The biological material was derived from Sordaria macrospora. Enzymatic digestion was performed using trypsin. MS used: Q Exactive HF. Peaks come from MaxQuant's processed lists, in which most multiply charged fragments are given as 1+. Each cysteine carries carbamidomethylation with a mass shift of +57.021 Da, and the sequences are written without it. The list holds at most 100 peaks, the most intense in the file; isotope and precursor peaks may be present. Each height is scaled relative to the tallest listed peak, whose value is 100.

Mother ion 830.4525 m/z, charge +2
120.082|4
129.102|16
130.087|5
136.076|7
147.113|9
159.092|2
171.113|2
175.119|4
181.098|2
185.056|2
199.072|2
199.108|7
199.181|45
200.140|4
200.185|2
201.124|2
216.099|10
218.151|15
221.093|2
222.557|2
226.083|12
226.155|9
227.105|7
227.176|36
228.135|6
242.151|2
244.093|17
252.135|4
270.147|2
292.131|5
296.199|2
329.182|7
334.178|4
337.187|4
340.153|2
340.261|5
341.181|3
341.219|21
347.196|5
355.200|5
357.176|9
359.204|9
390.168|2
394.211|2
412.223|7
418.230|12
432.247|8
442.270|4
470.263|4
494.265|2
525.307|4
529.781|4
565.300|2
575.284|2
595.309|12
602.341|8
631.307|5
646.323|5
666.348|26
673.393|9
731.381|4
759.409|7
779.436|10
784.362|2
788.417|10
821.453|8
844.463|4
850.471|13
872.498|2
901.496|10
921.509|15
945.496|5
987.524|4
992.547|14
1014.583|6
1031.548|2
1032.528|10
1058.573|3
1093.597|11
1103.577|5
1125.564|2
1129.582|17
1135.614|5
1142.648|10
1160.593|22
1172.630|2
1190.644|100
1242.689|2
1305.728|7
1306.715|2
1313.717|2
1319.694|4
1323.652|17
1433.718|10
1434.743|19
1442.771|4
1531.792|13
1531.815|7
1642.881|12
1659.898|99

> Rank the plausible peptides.
KPEYGALLDAAIAEAK [99%]

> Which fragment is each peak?
129.102 = y1-H2O, 130.087 = y1-NH3, 136.076 = imm. Y, 147.113 = y1, 200.140 = y2-H2O, 201.124 = y2-NH3, 218.151 = y2, 226.155 = b2, 242.151 = internal GAL, 292.131 = internal YGA, 329.182 = y3-H2O, 337.187 = b3-H2O, 347.196 = y3, 355.200 = b3, 390.168 = internal PEY, 418.230 = y4, 494.265 = b9^2, 529.781 = b10^2, 565.300 = b11^2, 575.284 = b5, 602.341 = y6, 631.307 = internal PEYGAL, 646.323 = b6, 673.393 = y7, 759.409 = b7, 788.417 = y8, 821.453 = precursor-H2O^2, 872.498 = b8, 901.496 = y9, 987.524 = b9, 1014.583 = y10, 1058.573 = b10, 1129.582 = b11, 1142.648 = y12, 1242.689 = b12, 1305.728 = y13, 1313.717 = b13, 1434.743 = y14, 1442.771 = b14, 1531.792 = y15, 1659.898 = precursor

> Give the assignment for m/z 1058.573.
m/z 1058.573, ion b10, the first 10 residues (KPEYGALLDA), charge 1+.